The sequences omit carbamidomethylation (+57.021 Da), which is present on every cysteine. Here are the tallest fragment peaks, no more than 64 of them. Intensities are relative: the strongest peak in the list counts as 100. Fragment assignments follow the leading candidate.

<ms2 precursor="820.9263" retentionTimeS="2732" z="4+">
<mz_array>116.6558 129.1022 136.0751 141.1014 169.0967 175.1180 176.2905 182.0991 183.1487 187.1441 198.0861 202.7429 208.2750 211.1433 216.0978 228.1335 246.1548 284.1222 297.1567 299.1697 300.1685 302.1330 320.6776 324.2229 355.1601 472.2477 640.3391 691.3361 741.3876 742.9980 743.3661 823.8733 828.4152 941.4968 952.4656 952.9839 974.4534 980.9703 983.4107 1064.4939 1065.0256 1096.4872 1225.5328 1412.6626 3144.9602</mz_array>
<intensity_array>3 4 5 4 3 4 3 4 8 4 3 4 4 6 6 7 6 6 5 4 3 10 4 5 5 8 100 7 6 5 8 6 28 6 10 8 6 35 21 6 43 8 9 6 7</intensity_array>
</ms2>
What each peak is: y_1 +R at 175.1180; y_2 +A at 246.1548; y_4 +PE at 472.2477; y_6 +PA at 640.3391; y_6^2 at 320.6776; y_7 +T at 741.3876; y_8 +S at 828.4152; y_9 +L at 941.4968; b_2 +AP at 169.0967; b_4 +AD at 355.1601; b_8 at 691.3361; b_11 +PAD at 974.4534; b_20^2 at 952.4656; b_21^2 +G at 980.9703; b_23^2 +PA at 1065.0256; a_2 at 141.1014; internal PL-CO at 183.1487; internal PL at 211.1433; internal PAD at 284.1222; internal AGPA at 297.1567
Proposed sequence: APADPAPAPADPASPQHQLAGPAPLLSTPAPEAR at M+1
Confidence: probable
Not ruled out: none found
Formula: C145H227N41O46 | Monoisotopic mass: 3278.6684 Da | Share of listed intensity explained: 67% | Organism: Homo sapiens

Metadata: Material from Homo sapiens was analysed. Cleavage enzyme: trypsin. Acquired with HCD fragmentation.